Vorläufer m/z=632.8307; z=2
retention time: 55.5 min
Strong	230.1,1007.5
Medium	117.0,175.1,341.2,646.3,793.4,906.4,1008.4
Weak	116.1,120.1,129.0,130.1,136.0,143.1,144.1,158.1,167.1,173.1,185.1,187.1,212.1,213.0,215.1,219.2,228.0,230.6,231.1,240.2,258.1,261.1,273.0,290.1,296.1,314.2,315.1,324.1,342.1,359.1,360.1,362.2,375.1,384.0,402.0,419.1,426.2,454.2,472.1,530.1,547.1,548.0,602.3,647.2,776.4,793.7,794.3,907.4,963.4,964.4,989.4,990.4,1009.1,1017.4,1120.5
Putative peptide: (+57.02)-SITLFVQEDR
Confidence: 65%
Fragment ions: 117.0 [a1] | 120.1 [immonium F] | 158.1 [y1-NH3] | 175.1 [y1] | 230.1 [a2] | 240.2 [b2-H2O] | 258.1 [b2] | 273.0 [y2-NH3] | 290.1 [y2] | 341.2 [b3-H2O] | 359.1 [b3] | 360.1 [b3 isotope] | 402.0 [y3-NH3] | 419.1 [y3] | 454.2 [b4-H2O] | 472.1 [b4] | 530.1 [y4-NH3] | 547.1 [y4] | 548.0 [y4 isotope] | 646.3 [y5] | 647.2 [y5 isotope] | 776.4 [y6-NH3] | 793.4 [y6] | 906.4 [y7] | 907.4 [y7 isotope] | 989.4 [y8-H2O] | 990.4 [y8-NH3] | 1007.5 [y8] | 1008.4 [y8 isotope]

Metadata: The proteins underwent trypsin digestion. Tandem mass spectra were obtained by HCD. Fragment m/z values are accurate only to about 0.5.